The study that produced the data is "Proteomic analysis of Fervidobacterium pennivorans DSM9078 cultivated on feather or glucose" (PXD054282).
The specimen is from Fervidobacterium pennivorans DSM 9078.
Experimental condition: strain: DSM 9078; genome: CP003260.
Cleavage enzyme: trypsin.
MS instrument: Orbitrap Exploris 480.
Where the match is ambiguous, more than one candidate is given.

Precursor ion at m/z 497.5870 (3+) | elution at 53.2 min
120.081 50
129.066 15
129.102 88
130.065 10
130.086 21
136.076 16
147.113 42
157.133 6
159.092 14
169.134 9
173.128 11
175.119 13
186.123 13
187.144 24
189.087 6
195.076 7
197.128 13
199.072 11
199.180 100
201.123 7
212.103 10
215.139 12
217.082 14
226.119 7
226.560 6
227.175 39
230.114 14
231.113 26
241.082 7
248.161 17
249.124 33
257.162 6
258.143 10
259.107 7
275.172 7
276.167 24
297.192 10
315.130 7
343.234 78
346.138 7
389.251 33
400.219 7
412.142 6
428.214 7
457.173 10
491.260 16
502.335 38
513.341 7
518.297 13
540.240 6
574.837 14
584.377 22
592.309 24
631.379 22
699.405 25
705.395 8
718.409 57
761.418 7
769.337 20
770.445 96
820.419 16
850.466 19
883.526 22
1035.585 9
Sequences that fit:
1. QEGDKIDITGWTK 0.99
PTMs: none | Intensity explained: 23% | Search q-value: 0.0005 | Organism: Fervidobacterium pennivorans | Precursor neutral mass: 1489.739 Da | Stretches of unproven order: Q1-G3, D4-I6, G10-W11
Annotated peaks:
120.081 50 none
129.066 15 none
129.102 88 y_1-H2O+
130.065 10 none
130.086 21 y_1-NH3+
136.076 16 none
147.113 42 y_1+
157.133 6 none
159.092 14 immonium W
169.134 9 none
173.128 11 none
175.119 13 none
186.123 13 none
187.144 24 none
189.087 6 none
195.076 7 none
197.128 13 none
199.072 11 none
199.180 100 none
201.123 7 none
212.103 10 none
215.139 12 none
217.082 14 none
226.119 7 none
226.560 6 none
227.175 39 none
230.114 14 a_2+
231.113 26 none
241.082 7 b_2-NH3+
248.161 17 y_2+
249.124 33 none
257.162 6 none
258.143 10 none
259.107 7 none
275.172 7 none
276.167 24 none
297.192 10 none
315.130 7 b_3+
343.234 78 none
346.138 7 none
389.251 33 none
400.219 7 none
412.142 6 b_4-H2O+
428.214 7 none
457.173 10 none
491.260 16 y_4+
502.335 38 none
513.341 7 none
518.297 13 none
540.240 6 b_5-H2O+
574.837 14 none
584.377 22 none
592.309 24 y_5+
631.379 22 none
699.405 25 none
705.395 8 y_6+
718.409 57 none
761.418 7 none
769.337 20 b_7-NH3+
770.445 96 none
820.419 16 y_7+
850.466 19 none
883.526 22 none
1035.585 9 none